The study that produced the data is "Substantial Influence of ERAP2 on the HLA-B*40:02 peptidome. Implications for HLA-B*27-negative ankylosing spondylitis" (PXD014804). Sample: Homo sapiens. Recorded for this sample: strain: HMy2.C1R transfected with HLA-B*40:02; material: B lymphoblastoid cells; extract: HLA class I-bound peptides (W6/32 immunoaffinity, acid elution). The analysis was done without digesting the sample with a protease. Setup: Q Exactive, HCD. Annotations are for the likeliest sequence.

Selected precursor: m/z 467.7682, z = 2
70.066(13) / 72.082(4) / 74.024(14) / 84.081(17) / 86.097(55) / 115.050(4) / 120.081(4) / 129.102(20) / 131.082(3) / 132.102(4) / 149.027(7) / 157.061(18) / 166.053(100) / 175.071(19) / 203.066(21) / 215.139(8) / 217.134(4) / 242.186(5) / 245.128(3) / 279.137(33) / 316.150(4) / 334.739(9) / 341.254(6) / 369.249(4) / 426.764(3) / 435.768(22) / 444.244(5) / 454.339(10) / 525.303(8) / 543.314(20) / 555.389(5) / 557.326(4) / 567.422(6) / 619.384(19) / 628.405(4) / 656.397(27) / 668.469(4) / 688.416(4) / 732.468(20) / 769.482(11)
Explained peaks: 166.053 (y(1)+), 279.137 (y(2)+), 619.384 (y(5)+), 732.468 (y(6)+), 203.066 (b(2)+), 316.150 (b(3)+), 444.244 (b(4)+), 543.314 (b(5)+), 656.397 (b(6)+), 769.482 (b(7)+), 215.139 (y(2)-CH4SO+), 555.389 (y(5)-CH4SO+), 668.469 (y(6)-CH4SO+), 525.303 (b(5)-H2O+), 175.071 (a(2)+), 628.405 (a(6)+), 435.768 (parent-CH4SO++), 242.186 (int(LK)), 341.254 (int(LKV)), 454.339 (int(LKVI)), 72.082 (V immonium), 84.081 (K-NH3 immonium), 86.097 (L/I immonium)
Top hit: SDLKVILM[+15.9949] (99%)
Monoisotopic mass: 933.5205 Da; Share of listed intensity explained: 77%; Backbone bonds with an ion: 6 of 7; Protein's organism: Homo sapiens; Observed mass: 933.522 Da; Order taken from the database: S1-D2